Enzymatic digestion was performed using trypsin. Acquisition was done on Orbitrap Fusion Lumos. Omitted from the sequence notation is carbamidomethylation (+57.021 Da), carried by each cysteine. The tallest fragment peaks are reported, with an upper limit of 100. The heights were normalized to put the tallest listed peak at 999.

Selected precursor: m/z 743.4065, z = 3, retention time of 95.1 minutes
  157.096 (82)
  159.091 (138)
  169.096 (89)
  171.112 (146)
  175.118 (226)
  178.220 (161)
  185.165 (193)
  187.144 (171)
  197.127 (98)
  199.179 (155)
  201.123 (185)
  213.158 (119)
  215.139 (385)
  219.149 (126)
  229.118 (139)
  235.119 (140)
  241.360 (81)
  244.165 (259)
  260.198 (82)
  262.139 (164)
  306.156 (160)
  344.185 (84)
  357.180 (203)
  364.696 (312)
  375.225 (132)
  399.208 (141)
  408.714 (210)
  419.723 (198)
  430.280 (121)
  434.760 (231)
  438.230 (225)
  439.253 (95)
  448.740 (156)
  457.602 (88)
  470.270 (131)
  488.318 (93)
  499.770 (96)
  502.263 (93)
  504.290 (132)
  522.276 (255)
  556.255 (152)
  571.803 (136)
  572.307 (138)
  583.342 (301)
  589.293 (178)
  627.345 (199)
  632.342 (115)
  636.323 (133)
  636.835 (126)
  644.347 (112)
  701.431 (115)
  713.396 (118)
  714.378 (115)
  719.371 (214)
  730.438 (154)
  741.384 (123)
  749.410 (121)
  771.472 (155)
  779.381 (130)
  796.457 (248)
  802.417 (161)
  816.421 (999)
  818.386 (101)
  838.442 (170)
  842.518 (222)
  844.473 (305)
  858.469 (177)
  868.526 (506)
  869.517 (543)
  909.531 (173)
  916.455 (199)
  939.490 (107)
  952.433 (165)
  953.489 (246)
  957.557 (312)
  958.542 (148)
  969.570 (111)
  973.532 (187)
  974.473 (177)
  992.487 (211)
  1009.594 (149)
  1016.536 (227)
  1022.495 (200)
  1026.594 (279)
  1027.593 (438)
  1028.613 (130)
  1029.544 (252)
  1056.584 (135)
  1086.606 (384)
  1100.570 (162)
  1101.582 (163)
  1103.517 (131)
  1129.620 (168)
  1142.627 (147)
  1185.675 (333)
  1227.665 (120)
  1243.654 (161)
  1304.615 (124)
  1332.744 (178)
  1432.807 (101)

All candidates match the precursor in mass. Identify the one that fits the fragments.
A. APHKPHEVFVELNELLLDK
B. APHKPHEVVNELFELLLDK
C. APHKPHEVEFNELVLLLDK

Answer: A
Compare the matched b and y ions: 16 for A, 9 for B and 7 for C.

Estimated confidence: confident
Annotation: 169.096 is b2 | 262.139 is y2 | 306.156 is b3 | 375.225 is y3 | 399.208 is b7^2 | 448.740 is b8^2 | 522.276 is b9^2 | 571.803 is b10^2 | 572.307 is b10^2+i | 636.323 is b11^2 | 730.438 is y6 | 741.384 is b13-NH3^2 | 844.473 is y7 | 957.557 is y8 | 1086.606 is y9 | 1142.627 is b10 | 1185.675 is y10 | 1332.744 is y11